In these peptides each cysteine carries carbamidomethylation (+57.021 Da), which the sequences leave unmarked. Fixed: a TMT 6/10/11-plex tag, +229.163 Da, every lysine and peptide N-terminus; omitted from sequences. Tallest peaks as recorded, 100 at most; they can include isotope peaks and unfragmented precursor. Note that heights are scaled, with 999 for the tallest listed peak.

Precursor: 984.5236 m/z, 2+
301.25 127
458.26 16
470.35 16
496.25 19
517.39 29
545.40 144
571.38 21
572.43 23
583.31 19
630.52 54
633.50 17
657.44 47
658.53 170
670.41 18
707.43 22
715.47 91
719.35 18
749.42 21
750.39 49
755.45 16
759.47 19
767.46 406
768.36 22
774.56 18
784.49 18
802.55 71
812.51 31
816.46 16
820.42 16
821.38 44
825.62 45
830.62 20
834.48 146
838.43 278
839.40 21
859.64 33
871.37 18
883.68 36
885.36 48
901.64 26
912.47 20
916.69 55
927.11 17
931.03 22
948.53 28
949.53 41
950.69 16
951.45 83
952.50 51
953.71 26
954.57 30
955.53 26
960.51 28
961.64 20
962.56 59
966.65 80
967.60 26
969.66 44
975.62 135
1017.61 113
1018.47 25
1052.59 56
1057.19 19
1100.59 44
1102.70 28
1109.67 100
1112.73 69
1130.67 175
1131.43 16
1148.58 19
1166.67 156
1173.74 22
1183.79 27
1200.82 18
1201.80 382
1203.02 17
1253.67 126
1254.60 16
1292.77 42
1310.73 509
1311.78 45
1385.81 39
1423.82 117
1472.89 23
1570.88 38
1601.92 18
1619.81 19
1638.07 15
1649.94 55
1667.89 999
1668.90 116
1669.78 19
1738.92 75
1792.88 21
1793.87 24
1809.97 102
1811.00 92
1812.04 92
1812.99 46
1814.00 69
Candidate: APFLGSGGTIAPSSFSSR
Conf.: 0.99
Runners-up: nothing close
PTMs: only the fixed ones
Molecular formula: C85[13C]4H139N22[15N]O27
Monoisotopic mass: 1967.0315 Da
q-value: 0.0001
Protein match: Serine/threonine-protein kinase Nek1 (NEK1, Q96PY6)
Organism: Homo sapiens
Precursor neutral mass: 1967.033 Da
Assignments: 1667.89 -> y17, 1310.73 -> y14, 767.46 -> y7, 1201.80 -> b11, 838.43 -> y8, 1130.67 -> b10, 658.53 -> b4, 1166.67 -> y12, 834.48 -> y17^2+, 545.40 -> b3, 975.62 -> parent-H2O^2+, 301.25 -> b1, 1253.67 -> y13, 1423.82 -> y15, 1668.90 -> y17 isotope, 1017.61 -> b9, 1109.67 -> y11, 715.47 -> b5, 951.45 -> y9, 802.55 -> b6, 1112.73 -> b10-H2O, 1052.59 -> y10, 1649.94 -> y17-H2O, 916.69 -> b8, 630.52 -> a4, 952.50 -> y9 isotope, 750.39 -> y7-NH3, 1311.78 -> y14 isotope, 821.38 -> y8-NH3, 1292.77 -> y14-H2O, 1385.81 -> b13, 1570.88 -> y16, 859.64 -> b7, 517.39 -> a3, 1102.70 -> a10, 1183.79 -> b11-H2O, 1018.47 -> b9 isotope, 1472.89 -> b14, 768.36 -> y7 isotope, 1173.74 -> a11, 839.40 -> y8 isotope, 749.42 -> y7-H2O, 583.31 -> y5, 670.41 -> y6, 1601.92 -> b15-H2O, 784.49 -> b6-H2O, 1254.60 -> y13 isotope

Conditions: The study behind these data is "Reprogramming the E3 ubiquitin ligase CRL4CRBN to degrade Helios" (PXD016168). This sample is of Homo sapiens origin. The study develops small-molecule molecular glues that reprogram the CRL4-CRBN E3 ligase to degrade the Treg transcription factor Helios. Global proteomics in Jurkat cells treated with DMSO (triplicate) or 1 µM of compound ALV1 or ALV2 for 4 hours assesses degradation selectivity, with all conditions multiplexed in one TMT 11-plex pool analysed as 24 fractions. Conditions of this sample: run type: fraction series; strain: Jurkat; material: cells; health: T-cell acute lymphoblastic leukemia cell line; time: 4 hours; tmt channels: vehicle (DMSO) x3, ALV1 1 µM, ALV2 1 µM; fraction: 21. Digestion of the proteins employed trypsin. Acquired on Orbitrap Fusion Lumos with CID. Fragment masses are of low resolution, good to about 0.5 m/z.